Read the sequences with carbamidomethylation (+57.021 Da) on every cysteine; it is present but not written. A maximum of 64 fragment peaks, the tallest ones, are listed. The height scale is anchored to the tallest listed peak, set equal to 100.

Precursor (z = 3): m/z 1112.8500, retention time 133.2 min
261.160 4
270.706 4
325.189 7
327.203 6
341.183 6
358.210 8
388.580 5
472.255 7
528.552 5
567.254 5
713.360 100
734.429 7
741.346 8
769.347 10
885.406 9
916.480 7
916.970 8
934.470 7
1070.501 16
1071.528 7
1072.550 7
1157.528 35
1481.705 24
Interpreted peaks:
ion	m/z
y_2+ +NK	261.16
y_3+ +P	358.21
y_4+ +N	472.26
y_7+ +PGS	713.36
y_9+ +GD	885.41
y_11+ +GQ	1070.50
y_12+ +S	1157.53
y_15+ +PNL	1481.71
y_15++	741.35
b_3+ +LNV	327.20
y_3-NH3+	341.18
internal PNL	325.19
internal PGSNPN	567.25
Assignment: LNVFKNDQDTWDYTNPNLSGQGDPGSNPNK isolated at M+1
Conf.: 85%
Other possibilities: other [15%]
PTMs: none | Molecular formula: C143H211N41O52 | Organism: Homo sapiens | Observed mass: 3335.528 Da (M+1 peak)

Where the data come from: The biological source of the sample is Homo sapiens. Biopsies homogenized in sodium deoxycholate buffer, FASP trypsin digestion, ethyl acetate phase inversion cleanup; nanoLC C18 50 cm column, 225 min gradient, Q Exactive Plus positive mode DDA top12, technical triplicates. Peptides were produced with trypsin as the protease. Ions fragmented via HCD.